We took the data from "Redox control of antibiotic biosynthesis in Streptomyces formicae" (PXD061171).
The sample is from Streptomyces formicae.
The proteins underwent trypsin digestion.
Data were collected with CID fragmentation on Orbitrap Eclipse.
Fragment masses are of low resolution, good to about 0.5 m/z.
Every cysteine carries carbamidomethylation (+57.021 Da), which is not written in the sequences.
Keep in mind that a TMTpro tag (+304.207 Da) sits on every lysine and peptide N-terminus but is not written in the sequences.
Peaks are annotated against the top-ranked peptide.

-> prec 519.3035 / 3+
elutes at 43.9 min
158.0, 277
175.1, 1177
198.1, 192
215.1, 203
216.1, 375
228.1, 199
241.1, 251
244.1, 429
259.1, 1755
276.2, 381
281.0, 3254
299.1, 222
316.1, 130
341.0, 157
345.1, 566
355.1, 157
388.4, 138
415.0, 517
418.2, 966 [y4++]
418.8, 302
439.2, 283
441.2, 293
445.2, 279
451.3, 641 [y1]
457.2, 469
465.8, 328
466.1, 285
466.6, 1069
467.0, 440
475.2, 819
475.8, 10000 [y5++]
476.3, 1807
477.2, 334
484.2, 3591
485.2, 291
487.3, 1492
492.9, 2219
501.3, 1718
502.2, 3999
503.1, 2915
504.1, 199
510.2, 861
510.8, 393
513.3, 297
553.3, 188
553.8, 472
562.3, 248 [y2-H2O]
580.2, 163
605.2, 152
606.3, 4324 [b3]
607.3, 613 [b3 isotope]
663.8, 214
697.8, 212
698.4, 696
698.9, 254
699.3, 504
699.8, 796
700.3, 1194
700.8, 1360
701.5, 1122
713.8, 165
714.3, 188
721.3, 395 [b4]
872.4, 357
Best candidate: SVDDRVEK - 0.90
Modifications: only the fixed ones
Theoretical neutral mass: 1554.8863 Da
Precursor error: +1.5 ppm
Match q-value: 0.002
Source protein: Pup--protein ligase (pafA, A0ABY3WNA6)
Position in protein: 441-448
Protein's organism: Streptomyces formicae
Order taken from the database: S1-D3, R5-E7